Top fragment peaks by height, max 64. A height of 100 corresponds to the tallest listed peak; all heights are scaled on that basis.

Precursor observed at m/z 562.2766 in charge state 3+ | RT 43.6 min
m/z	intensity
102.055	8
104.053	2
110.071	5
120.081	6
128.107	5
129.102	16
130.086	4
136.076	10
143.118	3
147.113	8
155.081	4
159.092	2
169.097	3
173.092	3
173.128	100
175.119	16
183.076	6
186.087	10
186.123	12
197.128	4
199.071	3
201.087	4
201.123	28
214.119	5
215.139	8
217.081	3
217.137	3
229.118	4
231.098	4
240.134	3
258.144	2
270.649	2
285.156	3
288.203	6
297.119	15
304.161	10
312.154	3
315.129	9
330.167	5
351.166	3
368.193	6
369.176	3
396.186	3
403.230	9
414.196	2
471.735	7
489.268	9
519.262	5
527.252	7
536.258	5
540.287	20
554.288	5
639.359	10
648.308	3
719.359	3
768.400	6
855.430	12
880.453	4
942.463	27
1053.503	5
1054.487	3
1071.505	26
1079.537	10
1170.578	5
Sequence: SIEANVESSEVHVER
Estimated probability: 0.99
Other contenders: none in contention
Elemental formula: C69H113N21O28
Bond coverage: 12 of 14
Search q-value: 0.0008
Taxon: Homo sapiens
Specificity: one end was not made by the enzyme
Assigned peaks: Imm-E = 102.055 | Imm-H = 110.071 | int. EA-CO = 173.092 | a2 = 173.128 | y1 = 175.119 | int. EA-H2O = 183.076 | int. AN = 186.087 | int. NV-CO = 186.123 | int. ES-H2O = 199.071 | int. EA = 201.087 | b2 = 201.123 | int. NV = 214.119 | int. ES = 217.081 | int. VE = 229.118 | y4++ = 270.649 | int. ANV = 285.156 | int. EAN-H2O = 297.119 | y2 = 304.161 | b3-H2O = 312.154 | int. EAN = 315.129 | b3 = 330.167 | y3 = 403.230 | int. EANV = 414.196 | y8++ = 471.735 | y9-H2O++ = 527.252 | y9++ = 536.258 | y4 = 540.287 | y5 = 639.359 | y6 = 768.400 | y7 = 855.430 | y8 = 942.463 | y9-H2O = 1053.503 | y9-NH3 = 1054.487 | y9 = 1071.505 | y10 = 1170.578

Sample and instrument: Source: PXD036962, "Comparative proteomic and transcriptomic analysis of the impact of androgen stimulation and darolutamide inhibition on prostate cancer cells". Taxon: Homo sapiens. Experimental condition: strain: VCaP; material: prostate cancer cell line. Digestion: trypsin. Instrument: Q Exactive Plus (fragmentation by HCD).